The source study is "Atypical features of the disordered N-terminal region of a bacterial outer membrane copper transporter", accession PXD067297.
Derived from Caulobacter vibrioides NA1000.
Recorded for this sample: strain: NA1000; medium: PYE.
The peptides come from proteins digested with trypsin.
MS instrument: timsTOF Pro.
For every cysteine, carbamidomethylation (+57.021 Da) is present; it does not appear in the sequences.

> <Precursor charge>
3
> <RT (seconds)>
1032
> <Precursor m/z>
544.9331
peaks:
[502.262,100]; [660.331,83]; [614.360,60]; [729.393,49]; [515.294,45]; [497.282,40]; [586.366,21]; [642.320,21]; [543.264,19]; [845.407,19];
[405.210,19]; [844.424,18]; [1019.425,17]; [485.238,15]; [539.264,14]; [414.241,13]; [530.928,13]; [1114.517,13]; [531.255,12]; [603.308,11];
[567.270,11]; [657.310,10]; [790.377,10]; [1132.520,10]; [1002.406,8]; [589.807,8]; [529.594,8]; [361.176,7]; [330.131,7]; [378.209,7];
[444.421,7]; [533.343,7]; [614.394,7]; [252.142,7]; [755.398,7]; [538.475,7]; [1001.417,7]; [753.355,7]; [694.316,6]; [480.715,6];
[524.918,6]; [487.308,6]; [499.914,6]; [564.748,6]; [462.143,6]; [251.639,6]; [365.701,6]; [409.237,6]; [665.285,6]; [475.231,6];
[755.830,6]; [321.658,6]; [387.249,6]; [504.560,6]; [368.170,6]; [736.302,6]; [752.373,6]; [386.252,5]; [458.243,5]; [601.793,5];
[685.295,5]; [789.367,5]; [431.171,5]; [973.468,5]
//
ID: RGSLTVDDEGTPTER
Confidence: almost certain, 99%
PTMs: none
Chemical formula: C65H109N21O28
Calculated monoisotopic mass: 1631.7751 Da
Backbone bonds with an ion: 9 of 14
Protein match: Zn-dependent protease TldD (CCNA_03522, A0A0H3CDI5)
Protein's organism: Caulobacter vibrioides
Precursor neutral mass: 1631.777 Da
Residues the ladder does not order: R1-L4, T13-R15
Identified fragments: y(3) 405.210, y(4) 502.262, y(4)++ 251.639, y(5) 603.308, y(6) 660.331, y(7) 789.367, y(9) 1019.425, b(4) 414.241, b(5) 515.294, b(6) 614.360, b(7) 729.393, b(8) 844.424, b(9) 973.468, y(4)-NH3 485.238, y(6)-H2O 642.320, y(6)-H2O++ 321.658, y(9)-H2O 1001.417, y(9)-NH3 1002.406, b(5)-H2O 497.282, b(11)-NH3 1114.517, a(4) 386.252, a(6) 586.366, parent-NH3+++ 539.264, int VDD 330.131